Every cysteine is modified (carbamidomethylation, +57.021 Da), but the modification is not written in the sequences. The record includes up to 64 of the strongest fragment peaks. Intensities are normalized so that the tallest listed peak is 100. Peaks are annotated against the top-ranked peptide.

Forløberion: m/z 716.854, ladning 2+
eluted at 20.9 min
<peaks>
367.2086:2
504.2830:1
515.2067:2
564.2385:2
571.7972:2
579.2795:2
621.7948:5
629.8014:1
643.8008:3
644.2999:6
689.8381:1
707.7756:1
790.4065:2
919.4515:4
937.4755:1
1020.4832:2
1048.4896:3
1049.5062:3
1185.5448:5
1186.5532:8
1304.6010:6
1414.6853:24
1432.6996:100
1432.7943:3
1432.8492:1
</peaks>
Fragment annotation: 564.2385 -> b4 | 790.4065 -> b6 +LL | 919.4515 -> b7 +E | 1048.4896 -> b8 +E | 1185.5448 -> b9 +H | 643.8008 -> b10^2 +T | 367.2086 -> y3-H2O | 504.2830 -> y8-H2O^2 | 1432.6996 -> precursor
Candidate sequences: {"EYDRLLEEHTK": 0.90}
Mods: none | Share of listed intensity explained: 64% | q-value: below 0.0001 | Source protein: B-cell receptor-associated protein (BCAP31, Q5E9F1) | Taxon: Bos taurus | Observed mass: 1431.693 Da | Order taken from the database: E1-R4

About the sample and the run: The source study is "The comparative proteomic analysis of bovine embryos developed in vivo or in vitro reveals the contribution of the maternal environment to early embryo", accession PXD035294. Sample source (organism): Bos taurus. Conditions of this sample: material: pool of 4 embryos; time: 4-6 cell stage. Proteolysis was carried out with trypsin. The peptides were measured on timsTOF.